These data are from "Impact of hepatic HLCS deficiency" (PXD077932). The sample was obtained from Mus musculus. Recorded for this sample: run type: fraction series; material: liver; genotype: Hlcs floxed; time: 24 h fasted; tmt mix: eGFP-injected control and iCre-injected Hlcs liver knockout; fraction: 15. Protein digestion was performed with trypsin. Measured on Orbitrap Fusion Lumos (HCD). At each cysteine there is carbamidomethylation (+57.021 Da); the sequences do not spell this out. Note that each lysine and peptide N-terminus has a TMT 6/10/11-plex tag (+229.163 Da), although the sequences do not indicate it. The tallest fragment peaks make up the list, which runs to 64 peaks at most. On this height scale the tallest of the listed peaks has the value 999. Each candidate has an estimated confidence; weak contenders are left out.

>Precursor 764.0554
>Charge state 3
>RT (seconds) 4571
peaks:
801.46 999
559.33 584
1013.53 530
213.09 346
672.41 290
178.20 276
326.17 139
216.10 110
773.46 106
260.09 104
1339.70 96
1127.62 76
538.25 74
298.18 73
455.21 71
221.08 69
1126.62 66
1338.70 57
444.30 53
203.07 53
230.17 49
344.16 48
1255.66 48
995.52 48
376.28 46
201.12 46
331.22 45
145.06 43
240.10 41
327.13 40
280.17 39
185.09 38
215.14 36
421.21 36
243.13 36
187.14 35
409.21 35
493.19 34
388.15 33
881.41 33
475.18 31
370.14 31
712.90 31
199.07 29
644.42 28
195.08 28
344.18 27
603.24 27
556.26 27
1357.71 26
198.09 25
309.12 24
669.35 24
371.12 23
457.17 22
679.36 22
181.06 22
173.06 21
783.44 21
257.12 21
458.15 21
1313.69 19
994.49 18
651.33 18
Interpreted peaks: [(221.08, "y2 +N(+0.98)S"), (493.19, "y5 +QSG"), (331.22, "b1 +T"), (444.30, "b2 +I"), (559.33, "b3 +D"), (672.41, "b4 +I"), (801.46, "b5 +E"), (1013.53, "b7 +PD"), (1126.62, "b8 +I"), (1255.66, "b9 +E"), (203.07, "y2-H2O"), (260.09, "y3-H2O"), (475.18, "y5-H2O"), (603.24, "y6-H2O"), (783.44, "b5-H2O"), (995.52, "b7-H2O"), (1338.70, "b10-H2O"), (644.42, "a4"), (773.46, "a5"), (145.06, "int SG"), (173.06, "int GN(+0.98)"), (185.09, "int PD-CO"), (187.14, "int TL-CO"), (198.09, "int SQ-H2O"), (201.12, "int LS"), (213.09, "int PD"), (215.14, "int TL"), (216.10, "int SQ"), (243.13, "int IE"), (257.12, "int QQ"), (326.17, "int PDI"), (344.16, "int SQQ"), (344.18, "int IET"), (388.15, "int QSGN(+0.98)"), (455.21, "int DIEP"), (556.26, "int PDIET"), (669.35, "int PDIETL"), (230.17, "intact tag"), (1127.62, "b8 iso1")]
Rank 1: TIDIEPDIETLLSQQSGN(+0.98)S (confidence 0.95)
Modified residues: deamidation on N18 | Molecular formula: C94[13C]4H161N22[15N]O39 | Precursor mass error: +0.7 ppm | Backbone bonds with an ion: 10 of 18 | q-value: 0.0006 | Neutral mass: 2289.144 Da | Residues whose order the peaks leave open: P6-D7, T10-Q14, Q15-G17, N18-S19